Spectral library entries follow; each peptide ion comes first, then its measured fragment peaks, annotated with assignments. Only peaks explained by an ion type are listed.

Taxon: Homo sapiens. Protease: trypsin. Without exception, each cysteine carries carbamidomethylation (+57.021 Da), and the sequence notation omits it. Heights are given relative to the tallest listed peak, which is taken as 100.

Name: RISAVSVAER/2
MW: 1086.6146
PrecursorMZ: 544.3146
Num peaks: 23
84.045 5 immonium E-H2O
86.097 11 immonium L/I
102.055 9 immonium E
112.087 15 immonium R-NH3
129.112 4 a1
157.108 24 y1-H2O
158.092 14 y1-NH3
175.119 94 y1
287.135 10 y2-NH3
358.172 11 y3-NH3
535.309 21 precursor-H2O^2+
535.802 100 precursor-NH3^2+
561.298 5 y5
614.366 10 b6
685.436 6 a7
713.428 13 b7
731.402 4 y7
756.470 4 a8
784.465 12 b8
818.434 17 y8
885.516 10 a9
913.509 29 b9
931.518 22 y9
Conf.: 0.99